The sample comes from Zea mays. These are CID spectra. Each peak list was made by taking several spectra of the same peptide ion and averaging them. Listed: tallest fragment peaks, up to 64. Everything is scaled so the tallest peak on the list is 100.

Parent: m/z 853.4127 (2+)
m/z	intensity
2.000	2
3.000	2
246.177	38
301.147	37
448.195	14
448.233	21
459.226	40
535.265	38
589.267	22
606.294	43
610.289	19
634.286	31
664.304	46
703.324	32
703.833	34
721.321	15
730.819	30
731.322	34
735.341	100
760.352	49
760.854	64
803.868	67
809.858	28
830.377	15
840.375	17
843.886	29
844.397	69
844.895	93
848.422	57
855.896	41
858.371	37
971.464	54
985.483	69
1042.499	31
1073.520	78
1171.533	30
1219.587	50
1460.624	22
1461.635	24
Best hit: VSNWFSHLAESSDVK
Conf.: 99%
Matched intensity: 84%
Cleavages seen: 12 of 14
Order not shown by the fragments: S12-D13, V14-K15
Peak assignments: 246.177 is y2, 448.233 is y4, 535.265 is y5, 664.304 is y6, 735.341 is y7, 848.422 is y8, 985.483 is y9, 1219.587 is y11, 610.289 is y11^2, 703.324 is y12^2, 760.352 is y13^2, 803.868 is y14^2, 301.147 is b3, 634.286 is b5, 721.321 is b6, 858.371 is b7, 971.464 is b8, 1042.499 is b9, 1171.533 is b10, 1460.624 is b13, 730.819 is b13^2, 840.375 is b7-H2O, 606.294 is a5, 830.377 is a7, 844.397 is parent-H2O^2, 844.895 is parent-NH3^2, 448.195 is internal-NWF, 703.833 is y12^2 M+1, 731.322 is b13^2 M+1, 760.854 is y13^2 M+1, 1461.635 is b13 M+1